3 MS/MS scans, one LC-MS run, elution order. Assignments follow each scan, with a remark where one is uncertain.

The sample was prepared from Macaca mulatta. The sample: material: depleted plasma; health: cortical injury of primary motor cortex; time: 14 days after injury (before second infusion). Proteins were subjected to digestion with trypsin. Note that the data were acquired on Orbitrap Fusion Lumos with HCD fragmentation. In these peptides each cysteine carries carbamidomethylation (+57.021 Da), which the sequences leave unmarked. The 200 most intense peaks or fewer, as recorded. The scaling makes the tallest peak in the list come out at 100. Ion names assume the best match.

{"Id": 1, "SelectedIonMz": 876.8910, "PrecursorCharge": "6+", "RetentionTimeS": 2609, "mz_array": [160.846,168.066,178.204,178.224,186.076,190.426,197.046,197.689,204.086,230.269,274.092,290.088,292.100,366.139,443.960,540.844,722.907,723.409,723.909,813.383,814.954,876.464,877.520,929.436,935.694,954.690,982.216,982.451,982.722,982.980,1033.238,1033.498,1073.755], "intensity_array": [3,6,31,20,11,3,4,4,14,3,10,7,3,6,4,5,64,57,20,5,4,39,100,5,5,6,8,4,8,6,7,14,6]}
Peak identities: none made
Matches: no peptide assigned
Neutral mass: 5255.302 Da

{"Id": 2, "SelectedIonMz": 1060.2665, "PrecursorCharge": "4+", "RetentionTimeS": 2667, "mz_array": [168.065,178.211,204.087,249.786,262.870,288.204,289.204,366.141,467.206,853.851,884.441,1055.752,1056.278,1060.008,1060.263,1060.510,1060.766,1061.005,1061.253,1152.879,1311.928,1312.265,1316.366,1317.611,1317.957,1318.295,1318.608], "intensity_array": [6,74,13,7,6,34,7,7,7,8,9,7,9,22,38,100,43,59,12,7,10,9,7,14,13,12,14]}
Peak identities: none made
Matches: unidentified
Neutral mass: 4237.037 Da

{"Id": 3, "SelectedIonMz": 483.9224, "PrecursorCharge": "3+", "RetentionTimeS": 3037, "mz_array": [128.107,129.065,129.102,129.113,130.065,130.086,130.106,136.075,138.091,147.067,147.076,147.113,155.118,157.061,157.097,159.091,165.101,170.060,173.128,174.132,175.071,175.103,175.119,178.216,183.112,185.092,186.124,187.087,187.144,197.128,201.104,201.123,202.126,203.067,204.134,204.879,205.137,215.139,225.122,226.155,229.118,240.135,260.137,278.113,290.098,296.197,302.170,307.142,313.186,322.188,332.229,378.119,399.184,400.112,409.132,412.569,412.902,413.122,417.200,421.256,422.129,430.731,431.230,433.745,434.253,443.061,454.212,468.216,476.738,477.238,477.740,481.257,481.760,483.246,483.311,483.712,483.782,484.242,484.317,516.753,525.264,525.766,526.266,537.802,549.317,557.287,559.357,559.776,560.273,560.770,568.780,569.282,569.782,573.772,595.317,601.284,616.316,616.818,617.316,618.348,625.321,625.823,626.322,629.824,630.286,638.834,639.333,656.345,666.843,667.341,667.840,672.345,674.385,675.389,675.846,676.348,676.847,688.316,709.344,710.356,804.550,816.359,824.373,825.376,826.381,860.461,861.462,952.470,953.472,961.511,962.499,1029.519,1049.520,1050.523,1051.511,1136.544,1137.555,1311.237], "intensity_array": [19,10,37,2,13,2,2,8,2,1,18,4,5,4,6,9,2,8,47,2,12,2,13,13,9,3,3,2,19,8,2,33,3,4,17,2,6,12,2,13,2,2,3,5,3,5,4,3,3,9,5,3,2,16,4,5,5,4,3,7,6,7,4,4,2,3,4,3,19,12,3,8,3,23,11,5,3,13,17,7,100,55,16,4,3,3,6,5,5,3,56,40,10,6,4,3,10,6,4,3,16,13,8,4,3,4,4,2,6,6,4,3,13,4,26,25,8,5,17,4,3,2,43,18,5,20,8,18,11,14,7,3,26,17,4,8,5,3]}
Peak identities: y10++ at 525.264, y10++ isotope at 525.766, a2 at 173.128, y1-H2O at 129.102, b2 at 201.123, y10 at 1049.520, y13++ at 675.846, y13++ isotope at 676.348, y10 isotope at 1050.523, y10++ 2nd isotope at 526.266, y12++ at 625.321, y12++ isotope at 625.823, y12-H2O++ at 616.316, b2-H2O at 183.112, y13++ 2nd isotope at 676.847, y12++ 2nd isotope at 626.322, y10-NH3++ at 516.753, y13-H2O++ at 666.843, y12-H2O++ isotope at 616.818, y13-H2O++ isotope at 667.341, y1 at 147.113, y13-H2O++ 2nd isotope at 667.840, int(TVT) at 302.170, y12-H2O++ 2nd isotope at 617.316, b2 isotope at 202.126, immonium R at 129.113, y1-NH3 at 130.086, a2 isotope at 174.132
Matches:
  VTVTGFRPGGAMEK | leaning, 65%
  other | doubtful, 35%
Neutral mass: 1448.745 Da